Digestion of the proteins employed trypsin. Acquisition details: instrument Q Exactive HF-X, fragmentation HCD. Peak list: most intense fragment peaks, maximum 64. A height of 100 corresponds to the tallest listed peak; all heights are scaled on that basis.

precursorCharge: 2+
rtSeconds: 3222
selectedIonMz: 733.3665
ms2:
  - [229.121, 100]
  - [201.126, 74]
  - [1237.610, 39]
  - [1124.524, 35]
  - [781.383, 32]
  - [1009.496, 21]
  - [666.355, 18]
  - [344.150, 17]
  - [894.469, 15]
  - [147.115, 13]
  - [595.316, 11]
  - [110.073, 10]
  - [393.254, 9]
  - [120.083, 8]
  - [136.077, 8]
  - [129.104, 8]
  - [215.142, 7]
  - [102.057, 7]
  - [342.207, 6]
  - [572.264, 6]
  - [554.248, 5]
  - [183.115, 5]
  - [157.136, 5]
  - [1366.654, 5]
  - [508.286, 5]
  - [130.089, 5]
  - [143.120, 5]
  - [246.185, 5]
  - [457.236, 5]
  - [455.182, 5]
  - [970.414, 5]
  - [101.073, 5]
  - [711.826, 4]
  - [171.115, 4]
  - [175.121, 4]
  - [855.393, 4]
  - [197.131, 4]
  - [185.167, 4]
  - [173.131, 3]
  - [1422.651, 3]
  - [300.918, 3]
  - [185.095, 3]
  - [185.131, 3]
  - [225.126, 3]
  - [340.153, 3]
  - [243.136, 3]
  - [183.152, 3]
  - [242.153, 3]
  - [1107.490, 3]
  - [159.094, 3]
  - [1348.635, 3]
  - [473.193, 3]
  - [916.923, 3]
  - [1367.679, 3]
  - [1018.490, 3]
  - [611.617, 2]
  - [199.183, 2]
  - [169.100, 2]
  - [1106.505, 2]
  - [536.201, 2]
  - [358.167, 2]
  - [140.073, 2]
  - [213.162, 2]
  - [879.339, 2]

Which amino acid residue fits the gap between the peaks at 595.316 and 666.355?
The gap is 71.039, which matches alanine (A), residue mass 71.037.

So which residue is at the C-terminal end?
Lysine, symbol K.

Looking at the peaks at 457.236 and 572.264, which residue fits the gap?
They sit 115.028 apart, and that matches aspartate (D) (residue mass 115.027).

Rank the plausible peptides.
- VELDDLDASDFVK - very high

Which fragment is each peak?
102.057 is imm E, 120.083 is imm F, 129.104 is y_1-H2O, 130.089 is y_1-NH3, 147.115 is y_1, 201.126 is a_2, 215.142 is EL-CO internal, 225.126 is EL-H2O internal, 229.121 is b_2, 243.136 is EL internal, 246.185 is y_2, 340.153 is ELD-H2O internal, 342.207 is b_3, 344.150 is LDD internal, 358.167 is ELD internal, 393.254 is y_3, 457.236 is b_4, 473.193 is ELDD internal, 508.286 is y_4, 554.248 is b_5-H2O, 572.264 is b_5, 595.316 is y_5, 666.355 is y_6, 781.383 is y_7, 894.469 is y_8, 1009.496 is y_9, 1106.505 is y_10-H2O, 1107.490 is y_10-NH3, 1124.524 is y_10, 1237.610 is y_11, 1348.635 is y_12-H2O, 1366.654 is y_12